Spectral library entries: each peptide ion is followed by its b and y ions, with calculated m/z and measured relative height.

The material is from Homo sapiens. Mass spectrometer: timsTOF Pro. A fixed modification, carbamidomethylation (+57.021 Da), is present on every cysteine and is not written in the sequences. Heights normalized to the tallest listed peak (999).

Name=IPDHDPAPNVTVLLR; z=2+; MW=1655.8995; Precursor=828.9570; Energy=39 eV
|| m/z (Th) || norm. int. || label ||
|| 463.230 || 999 || b4 ||
|| 578.257 || 988 || b5 ||
|| 1079.657 || 627 || y10 ||
|| 401.287 || 446 || y3 ||
|| 746.347 || 393 || b7 ||
|| 911.567 || 266 || y8 ||
|| 1194.684 || 234 || y11 ||
END

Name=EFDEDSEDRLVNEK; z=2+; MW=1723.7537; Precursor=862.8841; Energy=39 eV
|| m/z (Th) || norm. int. || label ||
|| 852.289 || 999 || b7 ||
|| 277.118 || 883 || b2 ||
|| 392.145 || 848 || b3 ||
|| 390.198 || 709 || y3 ||
|| 602.351 || 534 || y5 ||
|| 1002.521 || 523 || y8 ||
|| 758.452 || 476 || y6 ||
|| 1449.613 || 465 || b12 ||
|| 723.247 || 418 || b6 ||
|| 1123.417 || 360 || b9 ||
|| 489.267 || 349 || y4 ||
|| 1089.553 || 302 || y9 ||
|| 873.479 || 116 || y7 ||
|| 1204.580 || 116 || y10 ||
END

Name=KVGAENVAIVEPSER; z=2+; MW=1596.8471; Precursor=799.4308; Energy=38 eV
|| m/z (Th) || norm. int. || label ||
|| 488.246 || 999 || y4 ||
|| 617.289 || 721 || y5 ||
|| 900.479 || 688 || y8 ||
|| 716.357 || 619 || y6 ||
|| 769.420 || 454 || b8 ||
|| 698.383 || 424 || b7 ||
|| 829.441 || 318 || y7 ||
|| 1370.691 || 307 || y13 ||
|| 485.272 || 267 || b5 ||
|| 882.504 || 241 || b9 ||
|| 304.162 || 205 || y2 ||
|| 1110.615 || 168 || b11 ||
|| 228.171 || 161 || b2 ||
|| 356.229 || 161 || b4 ||
|| 599.315 || 161 || b6 ||
|| 981.573 || 146 || b10 ||
|| 1242.632 || 128 || y11 ||
|| 1113.590 || 124 || y10 ||
|| 999.547 || 99 || y9 ||
|| 1469.759 || 84 || y14 ||
END

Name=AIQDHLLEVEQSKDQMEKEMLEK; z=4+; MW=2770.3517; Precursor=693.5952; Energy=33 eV
|| m/z (Th) || norm. int. || label ||
|| 583.283 || 999 || y9++ ||
|| 520.280 || 969 || y4 ||
|| 389.212 || 819 || y6++ ||
|| 510.280 || 789 || b9++ ||
|| 649.323 || 719 || y5 ||
|| 920.484 || 649 || b8 ||
|| 276.155 || 609 || y2 ||
|| 453.734 || 609 || y7++ ||
|| 791.441 || 609 || b7 ||
|| 1019.552 || 609 || b9 ||
|| 460.745 || 569 || b8++ ||
|| 638.830 || 559 || b11++ ||
|| 640.797 || 559 || y10++ ||
|| 678.357 || 490 || b6 ||
|| 803.907 || 470 || b14++ ||
|| 867.936 || 460 || b15++ ||
|| 704.844 || 450 || y11++ ||
|| 1280.586 || 440 || y10 ||
|| 313.187 || 430 || b3 ||
|| 990.966 || 420 || y16++ ||
|| 1148.595 || 350 || b10 ||
|| 748.360 || 340 || y12++ ||
|| 876.911 || 300 || y14++ ||
|| 565.273 || 290 || b5 ||
|| 1126.547 || 290 || b19++ ||
|| 777.417 || 280 || y6 ||
|| 906.460 || 260 || y7 ||
|| 396.224 || 250 || b7++ ||
|| 812.389 || 220 || y13++ ||
|| 926.445 || 130 || y15++ ||
|| 1047.508 || 120 || y17++ ||
|| 389.239 || 110 || y3 ||
|| 519.254 || 110 || y8++ ||
|| 574.801 || 100 || b10++ ||
END

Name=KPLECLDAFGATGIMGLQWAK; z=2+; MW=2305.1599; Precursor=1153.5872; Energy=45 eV
|| m/z (Th) || norm. int. || label ||
|| 404.229 || 999 || y3 ||
|| 856.423 || 595 || b7 ||
|| 1473.741 || 553 || b14 ||
|| 339.239 || 531 || b3 ||
|| 468.282 || 531 || b4 ||
|| 1104.587 || 510 || y10 ||
|| 927.460 || 489 || b8 ||
|| 532.288 || 468 || y4 ||
|| 702.393 || 234 || y6 ||
|| 833.434 || 213 || y7 ||
|| 1003.539 || 213 || y9 ||
|| 1303.635 || 213 || b12 ||
END

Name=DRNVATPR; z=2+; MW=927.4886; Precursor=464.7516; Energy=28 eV
|| m/z (Th) || norm. int. || label ||
|| 543.325 || 999 || y5 ||
|| 272.135 || 894 || b2 ||
|| 272.172 || 876 || y2 ||
|| 373.219 || 806 || y3 ||
|| 657.368 || 806 || y6 ||
|| 556.284 || 648 || b5 ||
|| 657.331 || 561 || b6 ||
|| 754.384 || 438 || b7 ||
|| 444.257 || 368 || y4 ||
END